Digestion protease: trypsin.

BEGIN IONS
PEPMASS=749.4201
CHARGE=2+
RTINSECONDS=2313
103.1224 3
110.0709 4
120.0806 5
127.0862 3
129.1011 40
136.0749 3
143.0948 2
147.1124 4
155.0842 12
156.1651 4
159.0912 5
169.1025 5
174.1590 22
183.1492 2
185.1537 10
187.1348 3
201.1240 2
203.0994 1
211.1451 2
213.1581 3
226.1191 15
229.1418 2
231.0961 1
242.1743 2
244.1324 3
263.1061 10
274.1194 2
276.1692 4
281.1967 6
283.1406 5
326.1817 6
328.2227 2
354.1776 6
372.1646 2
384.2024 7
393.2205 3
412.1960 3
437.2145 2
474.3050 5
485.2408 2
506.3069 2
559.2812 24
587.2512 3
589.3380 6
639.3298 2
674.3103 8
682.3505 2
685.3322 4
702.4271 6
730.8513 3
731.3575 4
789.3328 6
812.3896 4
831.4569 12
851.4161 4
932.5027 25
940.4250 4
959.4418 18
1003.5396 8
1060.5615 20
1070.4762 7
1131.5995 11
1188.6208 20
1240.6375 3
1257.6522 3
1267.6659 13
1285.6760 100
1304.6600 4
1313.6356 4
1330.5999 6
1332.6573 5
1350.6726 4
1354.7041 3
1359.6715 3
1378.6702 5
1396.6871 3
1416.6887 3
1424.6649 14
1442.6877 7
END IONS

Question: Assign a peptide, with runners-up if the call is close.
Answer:
1. LVPGAGATEIDLVSR | 99%

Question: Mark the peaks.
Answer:
ion	m/z
y4+	474.3050
y7+	831.4569
y8+	932.5027
y9+	1003.5396
y10+	1060.5615
y11+	1131.5995
y12+	1188.6208
y13+	1285.6760
b2+	213.1581
y13-H2O+	1267.6659
internal PGA	226.1191
internal PGAG	283.1406
internal PGAGA	354.1776

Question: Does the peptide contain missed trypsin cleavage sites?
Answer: Zero missed sites.

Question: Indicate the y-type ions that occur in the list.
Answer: y4, y7, y8, y9, y10, y11, y12 and y13.

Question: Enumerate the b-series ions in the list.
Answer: b2.

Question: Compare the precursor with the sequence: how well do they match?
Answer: Expected m/z 749.4172; deviation +3.9 ppm.